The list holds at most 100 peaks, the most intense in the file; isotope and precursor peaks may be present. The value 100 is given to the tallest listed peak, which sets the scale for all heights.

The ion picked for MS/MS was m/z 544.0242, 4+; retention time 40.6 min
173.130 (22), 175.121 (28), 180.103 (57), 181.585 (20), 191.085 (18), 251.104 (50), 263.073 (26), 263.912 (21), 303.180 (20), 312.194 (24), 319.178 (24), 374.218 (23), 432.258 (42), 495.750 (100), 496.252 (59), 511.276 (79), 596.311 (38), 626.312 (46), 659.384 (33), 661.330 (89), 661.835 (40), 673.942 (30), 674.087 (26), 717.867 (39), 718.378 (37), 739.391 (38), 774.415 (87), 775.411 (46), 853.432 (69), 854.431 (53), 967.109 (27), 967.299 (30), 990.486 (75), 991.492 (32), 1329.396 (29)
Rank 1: IM[+15.9949]DYSLLMSIHNIDHAQR
Confidence: 99%
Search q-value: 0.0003 | Measured neutral mass: 2172.068 Da
Matched peaks:
m/z 175.121: y1
m/z 251.104: int(YS)
m/z 263.073: int(M[+15.9949]D)
m/z 303.180: y2
m/z 374.218: y3
m/z 495.750: y8++
m/z 496.252: y8++ isotope
m/z 511.276: y4
m/z 626.312: y5
m/z 661.330: y11++
m/z 661.835: y11++ isotope
m/z 717.867: y12++
m/z 739.391: y6
m/z 774.415: y13++
m/z 853.432: y7
m/z 854.431: y7 isotope
m/z 990.486: y8
m/z 991.492: y8 isotope

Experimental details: Cleavage enzyme: trypsin. What were the spectra measured on? Q Exactive.